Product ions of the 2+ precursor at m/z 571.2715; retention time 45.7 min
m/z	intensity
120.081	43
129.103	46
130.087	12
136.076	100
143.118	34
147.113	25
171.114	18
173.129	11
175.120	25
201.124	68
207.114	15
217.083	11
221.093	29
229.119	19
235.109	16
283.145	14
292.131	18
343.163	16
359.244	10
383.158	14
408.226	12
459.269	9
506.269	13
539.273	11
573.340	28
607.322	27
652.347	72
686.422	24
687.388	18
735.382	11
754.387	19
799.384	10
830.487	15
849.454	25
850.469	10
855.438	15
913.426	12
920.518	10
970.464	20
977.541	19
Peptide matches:
- DLNM[+15.9949]PFGGFK (confidence 99%)
PTMs: oxidation on M4 | Molecular formula: C52H76N12O15S | Calculated monoisotopic mass: 1140.5274 Da | Matched intensity: 39% | Bond coverage: 5 of 9 | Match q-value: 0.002 | Precursor neutral mass: 1140.528 Da
Matched peaks: y6 652.347; a2 201.124; y1-H2O 129.103; immonium F 120.081; y1 147.113; b2 229.119; b3 343.163; y8 913.426; y1-NH3 130.087; y4 408.226; prec-CH4SO²⁺ 539.273; y7-CH4SO 735.382; y7 799.384

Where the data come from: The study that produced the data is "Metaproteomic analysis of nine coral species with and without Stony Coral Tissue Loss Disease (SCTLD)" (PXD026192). Recorded for this sample: organism: Pseudodiploria clivosa; material: coral nubbin (tissue with skeleton). Proteins were digested with trypsin. Mass spectrometer: Orbitrap Fusion Lumos.